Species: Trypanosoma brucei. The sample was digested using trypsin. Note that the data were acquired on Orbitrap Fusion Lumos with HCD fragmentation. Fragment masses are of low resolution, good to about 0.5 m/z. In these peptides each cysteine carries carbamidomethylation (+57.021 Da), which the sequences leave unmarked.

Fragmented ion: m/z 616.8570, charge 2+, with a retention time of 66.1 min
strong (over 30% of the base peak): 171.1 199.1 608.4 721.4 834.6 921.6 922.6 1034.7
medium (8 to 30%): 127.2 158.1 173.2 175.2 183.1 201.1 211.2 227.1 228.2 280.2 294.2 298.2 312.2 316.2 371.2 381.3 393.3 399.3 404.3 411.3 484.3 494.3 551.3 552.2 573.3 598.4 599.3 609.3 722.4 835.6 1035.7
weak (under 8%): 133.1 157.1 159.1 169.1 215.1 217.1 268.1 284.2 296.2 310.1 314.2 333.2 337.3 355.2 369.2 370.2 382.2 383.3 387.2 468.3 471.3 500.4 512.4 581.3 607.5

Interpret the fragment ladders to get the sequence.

Charge 2+ and m/z 616.8570 put the neutral mass of the precursor at 1231.699 Da.

y ions, from the C-terminus, starting at water plus a proton (19.018):
y1 175.2: +156.2 = R
y3 333.2: +158.0 = possibly A + S, or G + T (order not shown)
y4 404.3: +71.1 = A
y5 551.3: +147.0 = F
y6 608.4: +57.1 = G
y7 721.4: +113.0 = L/I
y8 834.6: +113.2 = L/I
y9 921.6: +87.0 = S
y10 1034.7: +113.1 = L/I
Step from the last y ion to MH+: 198.0 = possibly P + T, or V + V (order not shown)

b ladder, read from the N-terminal end, beginning with a proton (1.007):
b2 199.1: +198.1 = possibly P + T, or V + V (order not shown)
b3 312.2: +113.1 = L/I
b4 399.3: +87.1 = S
b5 512.4: +113.1 = L/I

That gives {198.1}LSLLGFA{158.0}R; these steps do not settle the rest. Any L could be I.

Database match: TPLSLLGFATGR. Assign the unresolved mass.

198.1 Da is TP, whose residues add up to 198.100.
158.0 Da is TG, whose residues add up to 158.069.
The whole peptide comes to 1231.692 Da, against 1231.699 measured.

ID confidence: very high
Peak annotations:
- 175.2: y(1)
- 333.2: y(3)
- 404.3: y(4)
- 551.3: y(5)
- 608.4: y(6)
- 721.4: y(7)
- 834.6: y(8)
- 921.6: y(9)
- 1034.7: y(10)
- 199.1: b(2)
- 312.2: b(3)
- 399.3: b(4)
- 512.4: b(5)
- 157.1: y(1)-H2O
- 158.1: y(1)-NH3
- 215.1: y(2)-NH3
- 316.2: y(3)-NH3
- 387.2: y(4)-NH3
- 294.2: b(3)-H2O
- 381.3: b(4)-H2O
- 494.3: b(5)-H2O
- 607.5: b(6)-H2O
- 171.1: a(2)
- 284.2: a(3)
- 371.2: a(4)
- 484.3: a(5)
- 552.2: y(5) iso1
- 609.3: y(6) iso1
- 722.4: y(7) iso1
- 835.6: y(8) iso1
- 922.6: y(9) iso1
- 1035.7: y(10) iso1